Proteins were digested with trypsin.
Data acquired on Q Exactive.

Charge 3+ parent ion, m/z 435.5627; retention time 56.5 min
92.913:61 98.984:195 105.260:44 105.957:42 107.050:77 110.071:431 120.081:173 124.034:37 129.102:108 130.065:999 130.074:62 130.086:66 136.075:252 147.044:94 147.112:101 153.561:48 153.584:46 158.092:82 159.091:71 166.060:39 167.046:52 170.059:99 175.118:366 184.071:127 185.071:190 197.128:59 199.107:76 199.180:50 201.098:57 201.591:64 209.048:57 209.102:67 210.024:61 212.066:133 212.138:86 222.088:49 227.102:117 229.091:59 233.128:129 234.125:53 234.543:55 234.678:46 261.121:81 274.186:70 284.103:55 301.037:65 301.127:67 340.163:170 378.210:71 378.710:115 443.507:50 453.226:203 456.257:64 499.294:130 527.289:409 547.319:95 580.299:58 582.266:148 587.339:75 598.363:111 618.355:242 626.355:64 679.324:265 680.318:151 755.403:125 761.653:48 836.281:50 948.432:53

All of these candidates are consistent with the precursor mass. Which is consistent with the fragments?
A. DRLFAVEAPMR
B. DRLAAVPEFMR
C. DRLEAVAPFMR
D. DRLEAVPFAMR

B
In terms of matched b and y ions, the counts are 2 for A, 9 for B, 5 for C and 2 for D.

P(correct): 99%
Fragment matches: [(175.12, "y1"), (153.58, "y2^2"), (453.23, "y3"), (582.27, "y4"), (679.32, "y5"), (340.16, "y5^2"), (456.26, "b4"), (527.29, "b5"), (626.36, "b6"), (158.09, "y1-NH3"), (499.29, "a5"), (598.36, "a6"), (120.08, "immonium F")]